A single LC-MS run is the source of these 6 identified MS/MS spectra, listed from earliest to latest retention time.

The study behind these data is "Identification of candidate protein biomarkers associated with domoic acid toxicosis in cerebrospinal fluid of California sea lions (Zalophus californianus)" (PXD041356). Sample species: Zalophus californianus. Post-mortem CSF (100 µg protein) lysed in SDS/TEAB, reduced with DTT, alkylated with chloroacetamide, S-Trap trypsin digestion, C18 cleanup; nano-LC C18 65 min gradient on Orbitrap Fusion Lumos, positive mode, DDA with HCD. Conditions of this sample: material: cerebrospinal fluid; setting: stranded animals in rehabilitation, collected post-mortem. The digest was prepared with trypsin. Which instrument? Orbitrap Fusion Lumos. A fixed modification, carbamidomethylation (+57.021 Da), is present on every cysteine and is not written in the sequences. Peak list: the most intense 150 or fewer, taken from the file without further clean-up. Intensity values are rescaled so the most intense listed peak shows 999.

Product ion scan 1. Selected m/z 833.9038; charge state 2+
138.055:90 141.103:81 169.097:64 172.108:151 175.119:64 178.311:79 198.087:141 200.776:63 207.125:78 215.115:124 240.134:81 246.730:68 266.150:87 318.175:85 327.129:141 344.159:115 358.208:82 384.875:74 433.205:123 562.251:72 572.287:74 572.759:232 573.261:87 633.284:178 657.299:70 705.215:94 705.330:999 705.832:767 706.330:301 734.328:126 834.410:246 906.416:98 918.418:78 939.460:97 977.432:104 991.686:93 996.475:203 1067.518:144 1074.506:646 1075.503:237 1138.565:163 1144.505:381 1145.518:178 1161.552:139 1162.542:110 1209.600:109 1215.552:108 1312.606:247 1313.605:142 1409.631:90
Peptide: EKPPAPEAEDEEVAR
Confidence in the match: 0.90
Elemental formula: C70H111N19O28
Theoretical neutral mass: 1665.7846 Da
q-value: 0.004
Fragment matches: y1 = 175.12, y8 = 918.42, y10 = 1144.51, y10^2+ = 572.76, y11 = 1215.55, y12 = 1312.61, y13^2+ = 705.33, b2-18 = 240.13, int(PPA) = 266.15, y10^2+ iso1 = 573.26, y13^2+ iso1 = 705.83, y13^2+ iso2 = 706.33, y12 iso1 = 1313.61

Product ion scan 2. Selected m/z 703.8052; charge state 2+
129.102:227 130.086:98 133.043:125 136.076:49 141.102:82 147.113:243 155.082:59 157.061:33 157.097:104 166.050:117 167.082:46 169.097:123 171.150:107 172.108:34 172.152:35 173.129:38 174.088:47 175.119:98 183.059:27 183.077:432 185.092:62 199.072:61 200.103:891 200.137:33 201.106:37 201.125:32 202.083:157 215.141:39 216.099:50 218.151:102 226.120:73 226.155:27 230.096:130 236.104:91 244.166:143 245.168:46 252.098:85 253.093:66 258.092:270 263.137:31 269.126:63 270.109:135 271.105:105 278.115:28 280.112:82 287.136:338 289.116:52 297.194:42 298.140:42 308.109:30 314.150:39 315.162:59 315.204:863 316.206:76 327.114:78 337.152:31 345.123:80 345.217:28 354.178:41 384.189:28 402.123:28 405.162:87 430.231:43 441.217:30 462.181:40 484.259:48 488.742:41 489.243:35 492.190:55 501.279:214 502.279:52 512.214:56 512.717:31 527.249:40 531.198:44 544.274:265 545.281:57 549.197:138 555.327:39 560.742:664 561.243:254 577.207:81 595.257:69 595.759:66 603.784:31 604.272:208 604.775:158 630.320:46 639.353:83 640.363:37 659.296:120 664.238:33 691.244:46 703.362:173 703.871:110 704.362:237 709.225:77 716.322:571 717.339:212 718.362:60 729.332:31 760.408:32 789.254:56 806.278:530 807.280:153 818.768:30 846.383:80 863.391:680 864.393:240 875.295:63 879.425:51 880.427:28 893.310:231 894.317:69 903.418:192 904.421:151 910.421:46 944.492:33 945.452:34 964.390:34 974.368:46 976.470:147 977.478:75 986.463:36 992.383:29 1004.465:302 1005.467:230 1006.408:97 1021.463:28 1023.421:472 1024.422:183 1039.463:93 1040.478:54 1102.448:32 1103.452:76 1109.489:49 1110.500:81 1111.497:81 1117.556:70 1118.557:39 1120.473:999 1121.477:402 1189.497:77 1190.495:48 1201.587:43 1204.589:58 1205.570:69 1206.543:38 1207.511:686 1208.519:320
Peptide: AQSPCFGDNDPAK
Confidence in the match: 0.99
Elemental formula: C58H87N17O22S
Theoretical neutral mass: 1405.5932 Da
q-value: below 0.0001
Fragment matches: y1 = 147.11, y2 = 218.15, y3 = 315.20, y4 = 430.23, y5 = 544.27, y6 = 659.30, y7 = 716.32, y8 = 863.39, y9 = 1023.42, y9^2+ = 512.21, y10 = 1120.47, y10^2+ = 560.74, y11 = 1207.51, b2 = 200.10, b3 = 287.14, b4 = 384.19, y1-18 = 129.10, y1-17 = 130.09, y2-17 = 201.13, y3-18 = 297.19, y5-17 = 527.25, y10-17 = 1103.45, y11-18 = 1189.50, y11-18^2+ = 595.26, b2-17 = 183.08, b3-18 = 269.13, b3-17 = 270.11, a2 = 172.11, int(PA-28) = 141.10, int(SP-28) = 157.10, int(SP-18) = 167.08, int(PA) = 169.10, int(SP) = 185.09, int(QS) = 216.10, int(PC-28) = 230.10, int(PC) = 258.09, int(CF-28) = 280.11, int(CF) = 308.11, int(SPC-18) = 327.11, int(SPC) = 345.12, int(GDND) = 402.12, int(PCF) = 405.16, int(PCFG) = 462.18, int(SPCF) = 492.19, int(PCFGD) = 577.21, C(cam) immonium = 133.04, b2 iso1 = 201.11, y3 iso1 = 316.21, y9^2+ iso1 = 512.72, y5 iso1 = 545.28, y10^2+ iso1 = 561.24, y11-18^2+ iso1 = 595.76, y8 iso1 = 864.39, y9 iso1 = 1024.42, y10 iso1 = 1121.48, y11-18 iso1 = 1190.50, y11 iso1 = 1208.52

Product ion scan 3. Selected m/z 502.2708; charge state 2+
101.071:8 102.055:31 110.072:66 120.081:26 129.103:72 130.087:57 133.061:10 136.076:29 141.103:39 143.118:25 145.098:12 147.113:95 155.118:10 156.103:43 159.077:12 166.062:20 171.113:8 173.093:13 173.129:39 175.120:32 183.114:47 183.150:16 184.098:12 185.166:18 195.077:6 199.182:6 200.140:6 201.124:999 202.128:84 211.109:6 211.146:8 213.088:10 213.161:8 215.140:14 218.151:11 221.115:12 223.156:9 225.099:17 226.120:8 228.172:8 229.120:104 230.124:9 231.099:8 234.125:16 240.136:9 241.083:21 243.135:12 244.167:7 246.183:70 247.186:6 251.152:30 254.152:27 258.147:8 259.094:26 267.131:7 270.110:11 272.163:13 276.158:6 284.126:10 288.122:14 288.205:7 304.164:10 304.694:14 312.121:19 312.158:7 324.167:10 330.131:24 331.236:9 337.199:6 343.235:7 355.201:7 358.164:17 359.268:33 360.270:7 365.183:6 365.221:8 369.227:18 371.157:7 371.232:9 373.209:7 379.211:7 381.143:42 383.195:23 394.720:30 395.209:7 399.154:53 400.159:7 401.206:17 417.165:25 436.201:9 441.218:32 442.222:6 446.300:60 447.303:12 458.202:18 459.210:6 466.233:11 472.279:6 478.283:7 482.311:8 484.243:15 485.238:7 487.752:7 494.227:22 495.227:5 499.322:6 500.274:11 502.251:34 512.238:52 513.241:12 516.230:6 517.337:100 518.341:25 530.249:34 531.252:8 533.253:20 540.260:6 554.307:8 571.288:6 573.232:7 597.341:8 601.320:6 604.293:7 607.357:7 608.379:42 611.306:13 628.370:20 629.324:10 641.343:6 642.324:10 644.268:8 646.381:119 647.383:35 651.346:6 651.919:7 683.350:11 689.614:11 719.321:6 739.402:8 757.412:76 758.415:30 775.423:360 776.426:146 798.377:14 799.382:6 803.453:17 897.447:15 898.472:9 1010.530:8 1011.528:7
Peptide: DIEEASLVK
Confidence in the match: 0.99
Elemental formula: C43H74N10O17
Theoretical neutral mass: 1002.5233 Da
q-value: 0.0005
Fragment matches: y1 = 147.11, y2 = 246.18, y3 = 359.27, y4 = 446.30, y5 = 517.34, y6 = 646.38, y7 = 775.42, b2 = 229.12, b3 = 358.16, y1-18 = 129.10, y1-17 = 130.09, y2-18 = 228.17, y4-17^2+ = 215.14, y5-18 = 499.32, y6-18 = 628.37, y7-18 = 757.41, y7-18^2+ = 379.21, b2-18 = 211.11, a2 = 201.12, int(AS) = 159.08, int(LV-28) = 185.17, int(LV) = 213.16, int(EE-28) = 231.10, int(EE-18) = 241.08, int(IE) = 243.14, int(ASL-18) = 254.15, int(EE) = 259.09, int(EAS-18) = 270.11, int(ASL) = 272.16, int(EAS) = 288.12, int(EEA-18) = 312.12, int(EEA) = 330.13, int(ASLV) = 371.23, int(EASL) = 401.21, int(EEAS) = 417.17, E immonium = 102.06, a2 iso1 = 202.13, b2 iso1 = 230.12, y2 iso1 = 247.19, y3 iso1 = 360.27, y4 iso1 = 447.30, y5 iso1 = 518.34, y6 iso1 = 647.38, y7-18 iso1 = 758.42, y7 iso1 = 776.43

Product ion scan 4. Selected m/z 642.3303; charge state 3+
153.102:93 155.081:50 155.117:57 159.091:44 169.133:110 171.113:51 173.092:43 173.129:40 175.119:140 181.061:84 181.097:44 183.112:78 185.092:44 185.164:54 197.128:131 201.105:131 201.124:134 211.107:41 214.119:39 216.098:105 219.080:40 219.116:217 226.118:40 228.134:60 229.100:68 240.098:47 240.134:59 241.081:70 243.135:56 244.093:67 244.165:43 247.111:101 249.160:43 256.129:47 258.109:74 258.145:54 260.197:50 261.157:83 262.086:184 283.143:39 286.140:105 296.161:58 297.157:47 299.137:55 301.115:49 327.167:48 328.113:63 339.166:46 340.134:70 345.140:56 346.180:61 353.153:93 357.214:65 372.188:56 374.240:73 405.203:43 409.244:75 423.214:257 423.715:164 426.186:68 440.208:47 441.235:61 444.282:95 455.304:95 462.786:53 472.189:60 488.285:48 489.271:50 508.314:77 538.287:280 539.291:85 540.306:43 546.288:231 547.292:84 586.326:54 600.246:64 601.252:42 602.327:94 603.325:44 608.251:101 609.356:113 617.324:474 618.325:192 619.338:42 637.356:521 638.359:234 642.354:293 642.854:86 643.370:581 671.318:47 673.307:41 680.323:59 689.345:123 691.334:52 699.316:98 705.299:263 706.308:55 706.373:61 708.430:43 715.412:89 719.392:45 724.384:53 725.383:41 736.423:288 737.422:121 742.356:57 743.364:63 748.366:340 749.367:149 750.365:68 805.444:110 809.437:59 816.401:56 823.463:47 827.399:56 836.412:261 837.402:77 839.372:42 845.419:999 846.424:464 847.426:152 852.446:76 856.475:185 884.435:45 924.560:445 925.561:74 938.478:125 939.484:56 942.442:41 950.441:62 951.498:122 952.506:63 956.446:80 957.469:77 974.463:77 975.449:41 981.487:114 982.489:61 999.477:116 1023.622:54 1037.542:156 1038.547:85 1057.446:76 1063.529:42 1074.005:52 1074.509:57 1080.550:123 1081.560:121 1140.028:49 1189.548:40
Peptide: VPPTLEVSQEPMAGDQVK
Confidence in the match: 0.99
Elemental formula: C83H137N21O29S
Theoretical neutral mass: 1923.9612 Da
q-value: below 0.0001
Fragment matches: y3 = 374.24, y4 = 489.27, y5 = 546.29, y6 = 617.32, y7 = 748.37, y8 = 845.42, y8^2+ = 423.21, y9 = 974.46, y11 = 1189.55, y15^2+ = 816.40, b2 = 197.13, b5 = 508.31, b6 = 637.36, b7 = 736.42, b8 = 823.46, b10 = 1080.55, y3-17 = 357.21, y9-18 = 956.45, b8-18 = 805.44, b10-17 = 1063.53, a2 = 169.13, a6 = 609.36, a7 = 708.43, int(AGD) = 244.09, int(PPT) = 296.16, int(GDQ) = 301.12, int(SQE) = 345.14, int(PPTL) = 409.24, int(PTLE) = 441.24, int(PMAGD) = 472.19, int(PPTLE) = 538.29, int(PTLEV) = 540.31, int(PMAGDQ) = 600.25, y8^2+ iso1 = 423.72, int(PPTLE) iso1 = 539.29, y5 iso1 = 547.29, int(PMAGDQ) iso1 = 601.25, y6 iso1 = 618.33, b6 iso1 = 638.36, b7 iso1 = 737.42, y7 iso1 = 749.37, y7 iso2 = 750.37, y8 iso1 = 846.42, y8 iso2 = 847.43, b10 iso1 = 1081.56
Another precursor seems to contribute: GDLYFANVEEK (2+), giving b3 = 286.14, y6 = 689.35, y7 = 836.41, y8 = 999.48

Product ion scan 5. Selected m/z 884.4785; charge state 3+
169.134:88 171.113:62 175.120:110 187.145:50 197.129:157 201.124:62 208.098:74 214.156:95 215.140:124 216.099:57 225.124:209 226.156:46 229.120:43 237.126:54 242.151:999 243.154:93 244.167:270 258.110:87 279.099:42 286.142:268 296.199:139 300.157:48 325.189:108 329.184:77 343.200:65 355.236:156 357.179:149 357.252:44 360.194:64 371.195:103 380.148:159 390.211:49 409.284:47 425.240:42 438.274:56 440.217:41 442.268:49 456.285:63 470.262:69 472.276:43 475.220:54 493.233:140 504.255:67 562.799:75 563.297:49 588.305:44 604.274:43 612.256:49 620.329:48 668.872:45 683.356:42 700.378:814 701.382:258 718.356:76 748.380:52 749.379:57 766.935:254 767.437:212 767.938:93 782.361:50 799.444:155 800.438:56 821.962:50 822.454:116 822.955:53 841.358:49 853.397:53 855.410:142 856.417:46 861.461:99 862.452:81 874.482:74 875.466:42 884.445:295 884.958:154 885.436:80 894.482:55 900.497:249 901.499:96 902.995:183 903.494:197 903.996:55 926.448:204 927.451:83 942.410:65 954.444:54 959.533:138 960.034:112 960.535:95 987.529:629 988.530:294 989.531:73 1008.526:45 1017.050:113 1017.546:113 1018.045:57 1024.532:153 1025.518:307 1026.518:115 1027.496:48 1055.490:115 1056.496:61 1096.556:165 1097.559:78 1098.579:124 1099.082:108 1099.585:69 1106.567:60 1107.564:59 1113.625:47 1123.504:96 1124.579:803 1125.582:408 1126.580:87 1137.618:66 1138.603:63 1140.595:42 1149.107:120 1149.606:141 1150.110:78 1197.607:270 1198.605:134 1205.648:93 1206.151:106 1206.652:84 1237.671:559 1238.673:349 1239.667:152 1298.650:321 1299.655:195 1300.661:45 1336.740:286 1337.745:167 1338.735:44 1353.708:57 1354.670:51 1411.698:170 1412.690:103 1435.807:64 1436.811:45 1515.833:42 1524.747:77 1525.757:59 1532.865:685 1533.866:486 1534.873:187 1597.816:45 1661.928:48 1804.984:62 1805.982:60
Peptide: LQLTYDLGSQPVVLHSTVPVNTNR
Confidence in the match: 0.99
Elemental formula: C117H191N33O37
Theoretical neutral mass: 2650.4079 Da
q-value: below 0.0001
Fragment matches: y1 = 175.12, y3 = 390.21, y4 = 504.26, y6 = 700.38, y7 = 799.44, y8 = 900.50, y9 = 987.53, y10 = 1124.58, y10^2+ = 562.80, y11 = 1237.67, y12 = 1336.74, y12^2+ = 668.87, y13 = 1435.81, y14 = 1532.87, y14^2+ = 766.94, y16^2+ = 874.48, y17 = 1804.98, y17^2+ = 903.00, y18^2+ = 959.53, y19^2+ = 1017.05, y20^2+ = 1098.58, y21^2+ = 1149.11, y22^2+ = 1205.65, b2 = 242.15, b3 = 355.24, b4 = 456.29, y6-17 = 683.36, y10-18 = 1106.57, y14-17 = 1515.83, y15-18^2+ = 821.96, y15-17^2+ = 822.45, y17-17^2+ = 894.48, y19-17^2+ = 1008.53, y21-17^2+ = 1140.60, b2-17 = 225.12, b4-18 = 438.27, a2 = 214.16, int(PV-28) = 169.13, int(LG) = 171.11, int(LT-28) = 187.15, int(PV) = 197.13, int(TV) = 201.12, int(LT) = 215.14, int(SQ) = 216.10, int(DL) = 229.12, int(YD) = 279.10, int(DLG) = 286.14, int(PVV) = 296.20, int(QPV) = 325.19, int(QLT) = 343.20, int(TYD) = 380.15, int(PVVL) = 409.28, int(LTYD) = 493.23, b2 iso1 = 243.15, y10^2+ iso1 = 563.30, y6 iso1 = 701.38, y14^2+ iso1 = 767.44, y14^2+ iso2 = 767.94, y15-17^2+ iso1 = 822.96, y8 iso1 = 901.50, y17^2+ iso1 = 903.49, y17^2+ iso2 = 904.00, y18^2+ iso1 = 960.03, y18^2+ iso2 = 960.54, y9 iso1 = 988.53, y9 iso2 = 989.53, y19^2+ iso1 = 1017.55, y19^2+ iso2 = 1018.05, y20^2+ iso1 = 1099.08, y20^2+ iso2 = 1099.59, y10-18 iso1 = 1107.56, y10 iso1 = 1125.58, y10 iso2 = 1126.58, y21^2+ iso1 = 1149.61, y21^2+ iso2 = 1150.11, y22^2+ iso1 = 1206.15, y22^2+ iso2 = 1206.65, y11 iso1 = 1238.67, y11 iso2 = 1239.67, y12 iso1 = 1337.75, y13 iso1 = 1436.81, y14 iso1 = 1533.87, y14 iso2 = 1534.87, y17 iso1 = 1805.98

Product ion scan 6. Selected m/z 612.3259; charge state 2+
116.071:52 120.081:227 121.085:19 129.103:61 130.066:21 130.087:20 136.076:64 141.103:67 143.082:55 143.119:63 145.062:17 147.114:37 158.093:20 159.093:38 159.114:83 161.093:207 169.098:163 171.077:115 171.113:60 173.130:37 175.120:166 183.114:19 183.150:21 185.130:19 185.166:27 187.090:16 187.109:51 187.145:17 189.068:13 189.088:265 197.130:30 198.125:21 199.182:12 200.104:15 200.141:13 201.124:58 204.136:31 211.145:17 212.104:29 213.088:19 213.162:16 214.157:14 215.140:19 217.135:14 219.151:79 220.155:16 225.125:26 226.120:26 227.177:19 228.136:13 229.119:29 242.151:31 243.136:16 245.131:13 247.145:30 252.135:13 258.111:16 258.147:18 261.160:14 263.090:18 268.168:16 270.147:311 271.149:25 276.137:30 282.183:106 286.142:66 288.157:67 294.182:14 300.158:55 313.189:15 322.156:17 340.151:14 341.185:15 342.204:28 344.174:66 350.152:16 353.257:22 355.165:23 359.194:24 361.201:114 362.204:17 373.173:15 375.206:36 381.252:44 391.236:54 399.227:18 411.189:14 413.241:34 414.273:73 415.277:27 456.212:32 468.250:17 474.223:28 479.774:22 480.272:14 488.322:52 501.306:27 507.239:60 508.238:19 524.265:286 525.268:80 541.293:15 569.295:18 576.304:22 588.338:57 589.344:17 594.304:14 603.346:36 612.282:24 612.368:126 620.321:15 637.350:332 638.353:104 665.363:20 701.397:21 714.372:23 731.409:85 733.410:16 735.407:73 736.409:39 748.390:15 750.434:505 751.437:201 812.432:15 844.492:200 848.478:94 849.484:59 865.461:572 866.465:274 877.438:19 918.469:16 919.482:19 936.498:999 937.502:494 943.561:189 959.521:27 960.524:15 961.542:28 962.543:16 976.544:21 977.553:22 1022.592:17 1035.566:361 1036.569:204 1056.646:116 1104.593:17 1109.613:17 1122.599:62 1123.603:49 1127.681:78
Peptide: TSVADLLYWR
Confidence in the match: 0.99
Elemental formula: C57H86N14O16
Theoretical neutral mass: 1222.6346 Da
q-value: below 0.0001
Fragment matches: y1 = 175.12, y2 = 361.20, y3 = 524.27, y4 = 637.35, y5 = 750.43, y6 = 865.46, y7 = 936.50, y8 = 1035.57, y9 = 1122.60, b2 = 189.09, b3 = 288.16, b4 = 359.19, b5 = 474.22, y1-17 = 158.09, y2-17 = 344.17, y3-17 = 507.24, y4-17 = 620.32, y5-17 = 733.41, y9-18 = 1104.59, b2-18 = 171.08, b3-18 = 270.15, b4-18 = 341.19, b5-18 = 456.21, b6-18 = 569.30, a2 = 161.09, int(VA-28) = 143.12, int(SV-28) = 159.11, int(SV-18) = 169.10, int(VA) = 171.11, int(SV) = 187.11, int(LL-28) = 199.18, int(DL-28) = 201.12, int(LL) = 227.18, int(DL) = 229.12, int(SVA) = 258.15, int(VAD) = 286.14, int(ADL) = 300.16, int(YW-28) = 322.16, int(DLL) = 342.20, int(YW) = 350.15, int(SVAD) = 373.17, int(VADL) = 399.23, int(ADLL) = 413.24, Y immonium = 136.08, W immonium = 159.09, b3-18 iso1 = 271.15, y2 iso1 = 362.20, y3-17 iso1 = 508.24, y3 iso1 = 525.27, y4 iso1 = 638.35, y5 iso1 = 751.44, y6 iso1 = 866.47, y7 iso1 = 937.50, y8 iso1 = 1036.57, y9 iso1 = 1123.60